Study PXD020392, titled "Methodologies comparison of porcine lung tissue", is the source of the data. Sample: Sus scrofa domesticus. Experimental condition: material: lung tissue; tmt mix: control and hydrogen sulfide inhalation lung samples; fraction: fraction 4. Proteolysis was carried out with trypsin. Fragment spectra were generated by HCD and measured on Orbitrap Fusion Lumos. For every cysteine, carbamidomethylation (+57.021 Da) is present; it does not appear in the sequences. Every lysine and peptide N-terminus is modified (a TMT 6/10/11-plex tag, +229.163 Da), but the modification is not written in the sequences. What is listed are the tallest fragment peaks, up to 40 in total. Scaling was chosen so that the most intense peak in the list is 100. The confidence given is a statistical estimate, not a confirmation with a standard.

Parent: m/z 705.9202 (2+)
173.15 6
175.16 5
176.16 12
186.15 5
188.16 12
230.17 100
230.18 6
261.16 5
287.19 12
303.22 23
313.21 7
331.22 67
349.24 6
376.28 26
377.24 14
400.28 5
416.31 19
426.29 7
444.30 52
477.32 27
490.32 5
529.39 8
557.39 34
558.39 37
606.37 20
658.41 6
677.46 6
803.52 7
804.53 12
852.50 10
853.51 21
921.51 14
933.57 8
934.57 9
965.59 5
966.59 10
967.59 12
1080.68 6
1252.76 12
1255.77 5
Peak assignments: {"y9+": 921.51, "b1+ +F": 377.24, "b2+ +I": 490.32, "b4+ +PA": 658.41, "a1+": 349.24, "whole tag": 230.17}
Best candidate: FIPAPPSSPLR [90%]
Monoisotopic mass: 1409.8234 Da
Precursor error: +1.8 ppm
Residues the ladder does not order: P3-A4, P5-R11
Likely interfering peptide: TIIFVETK (2+, m/z 704.94): y1+ 376.28, b2+ 444.30, y2+ 477.32, b3+ 557.39, y3+ 606.37, b5+ 803.52, y5+ 852.50, y6+ 965.59